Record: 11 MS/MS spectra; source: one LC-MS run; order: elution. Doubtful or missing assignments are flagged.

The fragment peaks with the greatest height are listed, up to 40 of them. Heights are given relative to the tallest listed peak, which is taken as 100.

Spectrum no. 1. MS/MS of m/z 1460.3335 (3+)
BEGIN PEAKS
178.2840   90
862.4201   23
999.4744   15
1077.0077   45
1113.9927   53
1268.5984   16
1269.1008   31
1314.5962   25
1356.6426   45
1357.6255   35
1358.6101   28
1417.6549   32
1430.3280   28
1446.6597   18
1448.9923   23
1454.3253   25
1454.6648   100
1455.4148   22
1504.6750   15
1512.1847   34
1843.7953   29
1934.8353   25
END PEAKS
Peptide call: EIRIPTLEEC[+57.0215]DVC[+57.0215]HGSGAKPGTQPQTC[+57.0215]PTC[+57.0215]HGSGQVQMR
Estimated confidence: toss-up, 60%
Not ruled out: none close
Matched peaks: 862.4201 y8; 999.4744 y9; 1077.0077 b19++; 1113.9927 y20++; 1268.5984 b23++; 1269.1008 b23++ M+1; 1356.6426 b11; 1454.3253 parent-H2O+++; 1454.6648 parent-NH3+++; 1512.1847 y28++; 1843.7953 y16

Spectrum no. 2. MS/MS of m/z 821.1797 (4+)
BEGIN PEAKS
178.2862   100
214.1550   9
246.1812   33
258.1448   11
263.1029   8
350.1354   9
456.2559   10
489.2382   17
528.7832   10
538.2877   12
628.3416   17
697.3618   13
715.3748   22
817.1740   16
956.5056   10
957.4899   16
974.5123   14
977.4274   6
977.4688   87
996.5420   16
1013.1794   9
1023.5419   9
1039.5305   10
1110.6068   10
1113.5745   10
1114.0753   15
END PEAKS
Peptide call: not identified

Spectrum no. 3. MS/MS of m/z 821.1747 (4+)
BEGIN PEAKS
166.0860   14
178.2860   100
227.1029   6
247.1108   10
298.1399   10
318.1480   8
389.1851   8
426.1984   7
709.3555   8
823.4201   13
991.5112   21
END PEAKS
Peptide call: VM[+15.9949]AAIEEEPVRQPATLIPEAQPAPHQWQK picked at isotope +1
Estimated confidence: toss-up, 60%
Not ruled out: none close
Matched peaks: 247.1108 b2; 298.1399 PEA internal; 318.1480 b3; 389.1851 b4; 426.1984 PEAQ internal; 823.4201 y6; 991.5112 y8

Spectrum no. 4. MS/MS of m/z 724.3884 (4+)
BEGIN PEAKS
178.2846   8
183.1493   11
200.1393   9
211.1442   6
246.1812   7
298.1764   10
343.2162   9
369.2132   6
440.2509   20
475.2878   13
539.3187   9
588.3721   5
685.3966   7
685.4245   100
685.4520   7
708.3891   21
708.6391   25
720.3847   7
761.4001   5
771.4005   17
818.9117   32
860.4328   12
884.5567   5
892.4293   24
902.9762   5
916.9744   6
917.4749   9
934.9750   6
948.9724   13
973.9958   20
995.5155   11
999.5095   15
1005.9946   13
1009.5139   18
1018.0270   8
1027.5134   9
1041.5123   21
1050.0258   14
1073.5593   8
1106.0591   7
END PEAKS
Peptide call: unassigned

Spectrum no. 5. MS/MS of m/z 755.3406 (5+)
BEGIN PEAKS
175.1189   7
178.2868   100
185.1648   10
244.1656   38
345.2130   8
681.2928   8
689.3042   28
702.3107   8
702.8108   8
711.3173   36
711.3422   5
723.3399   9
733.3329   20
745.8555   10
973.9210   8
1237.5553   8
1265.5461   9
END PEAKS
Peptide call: not identified

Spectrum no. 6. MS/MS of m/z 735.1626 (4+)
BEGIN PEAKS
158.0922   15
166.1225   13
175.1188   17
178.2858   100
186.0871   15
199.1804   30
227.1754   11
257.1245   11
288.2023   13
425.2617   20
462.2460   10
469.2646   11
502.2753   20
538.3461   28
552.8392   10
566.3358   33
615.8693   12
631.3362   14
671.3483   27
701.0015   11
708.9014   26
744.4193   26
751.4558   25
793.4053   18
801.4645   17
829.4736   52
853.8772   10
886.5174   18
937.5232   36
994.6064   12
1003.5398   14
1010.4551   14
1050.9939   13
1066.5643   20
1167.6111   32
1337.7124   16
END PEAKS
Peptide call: LLSVLRPASGHVADALGITEGENVIHLR
Estimated confidence: near certain, 99%
Not ruled out: none close
Modifications: none
From protein: Probable transcriptional regulator PhnF (phnF, P16684)
Matched peaks: 158.0922 y1-NH3; 175.1188 y1; 199.1804 a2; 227.1754 b2; 288.2023 y2; 425.2617 y3; 469.2646 y8++; 538.3461 y4; 566.3358 b11++; 615.8693 b12++; 708.9014 b14++; 744.4193 b15++; 751.4558 y6; 829.4736 b17++; 937.5232 y8; 994.6064 b10; 1066.5643 y9; 1167.6111 y10; 1337.7124 y12

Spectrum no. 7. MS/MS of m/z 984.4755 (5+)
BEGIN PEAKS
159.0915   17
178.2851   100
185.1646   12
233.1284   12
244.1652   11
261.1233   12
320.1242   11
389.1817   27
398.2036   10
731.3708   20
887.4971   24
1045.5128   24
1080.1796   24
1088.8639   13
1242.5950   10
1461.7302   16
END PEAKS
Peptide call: not identified

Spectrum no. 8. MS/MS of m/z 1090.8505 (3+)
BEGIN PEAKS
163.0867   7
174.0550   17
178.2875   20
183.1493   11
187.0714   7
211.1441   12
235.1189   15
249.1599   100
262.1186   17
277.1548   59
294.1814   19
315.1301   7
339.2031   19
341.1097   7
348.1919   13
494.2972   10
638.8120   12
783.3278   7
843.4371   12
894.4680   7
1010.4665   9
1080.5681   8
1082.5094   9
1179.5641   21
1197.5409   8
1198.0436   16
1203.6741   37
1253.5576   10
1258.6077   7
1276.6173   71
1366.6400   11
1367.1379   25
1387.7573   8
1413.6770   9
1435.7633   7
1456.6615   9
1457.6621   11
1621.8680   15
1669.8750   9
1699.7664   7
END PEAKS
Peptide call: DLEMIPLTSEEDRNGRYFHDSLNMLFK
Estimated confidence: toss-up, 55%
Not ruled out: none close
Matched peaks: 277.1548 y2-NH3; 294.1814 y2; 1010.4665 b17++; 1179.5641 y19++; 1253.5576 b21++; 1258.6077 b11; 1367.1379 b23++

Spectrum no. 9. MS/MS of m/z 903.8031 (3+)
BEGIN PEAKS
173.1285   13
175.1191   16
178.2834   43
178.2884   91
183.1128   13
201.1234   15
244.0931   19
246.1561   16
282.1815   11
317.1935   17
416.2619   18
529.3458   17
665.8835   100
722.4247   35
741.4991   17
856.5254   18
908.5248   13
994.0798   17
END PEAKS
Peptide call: no confident match

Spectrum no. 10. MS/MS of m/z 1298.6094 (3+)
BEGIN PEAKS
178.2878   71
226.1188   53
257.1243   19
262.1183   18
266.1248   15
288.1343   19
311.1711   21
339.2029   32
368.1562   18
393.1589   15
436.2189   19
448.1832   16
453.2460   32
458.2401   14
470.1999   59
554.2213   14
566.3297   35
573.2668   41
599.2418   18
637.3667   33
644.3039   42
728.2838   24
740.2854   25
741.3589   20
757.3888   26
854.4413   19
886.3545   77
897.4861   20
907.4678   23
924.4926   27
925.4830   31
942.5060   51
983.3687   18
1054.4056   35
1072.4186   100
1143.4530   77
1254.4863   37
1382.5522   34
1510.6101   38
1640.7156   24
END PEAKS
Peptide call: GTFPQLNLAPVNFDALFMNYLQQQAGEGTEEHQDA
Estimated confidence: toss-up, 60%
Not ruled out: none close
Matched peaks: 226.1188 PQ internal; 257.1243 QQ internal; 262.1183 NF internal; 266.1248 HQ internal; 288.1343 b3-H2O; 311.1711 PVN internal; 339.2029 PQL internal; 393.1589 FMN internal; 448.1832 NFDA internal; 453.2460 PQLN internal; 458.2401 PVNF internal; 470.1999 y4; 566.3297 PQLNL internal; 573.2668 PVNFD internal; 599.2418 y5; 637.3667 PQLNLA internal; 644.3039 PVNFDA internal; 728.2838 y6; 741.3589 b7-NH3; 854.4413 b8-NH3; 886.3545 y8; 924.4926 b9-H2O; 925.4830 b9-NH3; 942.5060 b9; 1054.4056 y10-H2O; 1072.4186 y10; 1143.4530 y11; 1254.4863 y12-NH3; 1382.5522 y13-NH3; 1510.6101 y14-NH3; 1640.7156 y15

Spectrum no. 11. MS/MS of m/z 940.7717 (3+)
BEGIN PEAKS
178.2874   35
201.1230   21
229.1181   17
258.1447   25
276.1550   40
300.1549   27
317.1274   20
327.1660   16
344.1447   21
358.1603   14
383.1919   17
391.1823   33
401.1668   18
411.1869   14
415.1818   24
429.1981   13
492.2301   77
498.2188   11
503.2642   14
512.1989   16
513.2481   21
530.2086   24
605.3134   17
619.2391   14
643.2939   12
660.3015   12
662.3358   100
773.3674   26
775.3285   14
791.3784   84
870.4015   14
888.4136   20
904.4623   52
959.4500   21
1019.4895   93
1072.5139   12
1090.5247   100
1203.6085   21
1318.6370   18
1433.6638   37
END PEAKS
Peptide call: unknown

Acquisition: Organism: Escherichia coli. The study develops and validates false-discovery-rate estimation for protein-protein interactions identified by crosslinking mass spectrometry in E. coli. In this dataset, complexes affinity-purified from E. coli K12 strains with endogenously SPA-tagged RpoB, NusG or YacL were crosslinked with the photoactivatable crosslinker sulfo-SDA. Crosslinked peptides were separated by size exclusion and acquired per fraction in duplicate injections to map the binding site of YacL on RNA polymerase. Sample conditions: run type: fraction series; strain: K12; material: affinity pull-down eluate from cell lysate; genotype: SPA-tagged yacL; treatment: anti-FLAG pull-down, bait YacL; extract: sulfo-SDA crosslinked tryptic peptides, peptide size exclusion fraction; fraction: SEC fraction 06. Protein cleavage by trypsin. The instrument in this experiment was Orbitrap Fusion Lumos.